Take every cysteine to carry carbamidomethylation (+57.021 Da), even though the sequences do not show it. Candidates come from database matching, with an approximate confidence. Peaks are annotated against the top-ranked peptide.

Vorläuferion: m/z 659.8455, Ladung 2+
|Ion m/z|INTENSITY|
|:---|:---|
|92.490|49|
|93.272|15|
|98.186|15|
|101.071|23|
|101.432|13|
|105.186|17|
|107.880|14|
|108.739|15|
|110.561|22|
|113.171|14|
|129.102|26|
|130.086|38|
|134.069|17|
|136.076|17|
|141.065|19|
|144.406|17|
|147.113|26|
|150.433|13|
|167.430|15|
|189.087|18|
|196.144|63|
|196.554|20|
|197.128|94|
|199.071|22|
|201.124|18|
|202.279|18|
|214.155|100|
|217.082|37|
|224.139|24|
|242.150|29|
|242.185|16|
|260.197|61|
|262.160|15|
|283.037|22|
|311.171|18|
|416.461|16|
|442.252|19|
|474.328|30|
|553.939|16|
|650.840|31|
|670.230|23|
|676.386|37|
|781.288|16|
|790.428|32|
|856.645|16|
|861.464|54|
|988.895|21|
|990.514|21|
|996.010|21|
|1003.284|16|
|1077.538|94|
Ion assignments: 147.11 [y1], 260.20 [y2], 474.33 [y4], 676.39 [y6], 790.43 [y7], 861.46 [y8], 990.51 [y9], 1077.54 [y10], 242.15 [b2], 129.10 [y1-H2O], 130.09 [y1-NH3], 242.19 [y2-H2O], 224.14 [b2-H2O], 311.17 [b3-H2O], 101.07 [a1], 214.16 [a2], 650.84 [prec-H2O²⁺], 189.09 [SE-CO internal], 199.07 [SE-H2O internal], 201.12 [LS internal], 217.08 [SE internal]
Plausible peptides:
* QLSEANSDTILK (confidence 0.99)
Formula: C55H95N15O22
Matched intensity: 53%
Bonds covered: 8 of 11
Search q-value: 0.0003
Observed mass: 1317.676 Da
Order not shown by the fragments: Q1-L2, S7-D8, T9-I10

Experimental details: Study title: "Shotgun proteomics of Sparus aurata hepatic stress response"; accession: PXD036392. Origin (species): Sparus aurata. Digestion: trypsin. What were the spectra measured on? Q Exactive.